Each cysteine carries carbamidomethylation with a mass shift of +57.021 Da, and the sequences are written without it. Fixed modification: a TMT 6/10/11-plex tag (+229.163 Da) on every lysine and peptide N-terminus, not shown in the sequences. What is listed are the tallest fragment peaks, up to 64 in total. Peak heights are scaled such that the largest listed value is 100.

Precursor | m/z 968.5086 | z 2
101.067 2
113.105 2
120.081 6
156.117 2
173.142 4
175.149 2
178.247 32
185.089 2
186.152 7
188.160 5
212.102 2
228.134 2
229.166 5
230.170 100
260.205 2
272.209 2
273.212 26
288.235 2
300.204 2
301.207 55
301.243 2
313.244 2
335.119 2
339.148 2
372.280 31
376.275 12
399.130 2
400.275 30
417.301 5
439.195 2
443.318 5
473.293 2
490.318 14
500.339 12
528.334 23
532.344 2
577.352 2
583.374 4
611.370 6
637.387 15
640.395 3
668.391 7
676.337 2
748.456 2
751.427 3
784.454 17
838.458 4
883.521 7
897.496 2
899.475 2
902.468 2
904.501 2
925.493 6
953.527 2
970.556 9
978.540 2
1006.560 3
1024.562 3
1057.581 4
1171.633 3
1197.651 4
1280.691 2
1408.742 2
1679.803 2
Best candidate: AVQM(+15.99)GM(+15.99)SSVFFNK [99%]
Backbone bonds with an ion: 10 of 12 | From protein: Cytosolic 10-formyltetrahydrofolate dehydrogenase (ALDH1L1, O75891) | Precursor neutral mass: 1935.003 Da | Residues the ladder does not order: M4-M6
Peak labels: imm(F) at 120.081, internal-VQ at 228.134, whole tag at 230.170, a1 at 273.212, b1 at 301.207, a2 at 372.280, y1 at 376.275, b2 at 400.275, y2-NH3 at 473.293, y2 at 490.318, a3 at 500.339, b3 at 528.334, b4-CH4SO at 611.370, y3 at 637.387, b5-CH4SO at 668.391, y4 at 784.454, y5 at 883.521, y6-NH3 at 953.527, y6 at 970.556, y7 at 1057.581, y9-CH4SO at 1197.651

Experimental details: Material from Homo sapiens was analysed. Sample details: material: secretome (cell culture supernatant). The enzyme used for digestion was trypsin. Recorded on Q Exactive.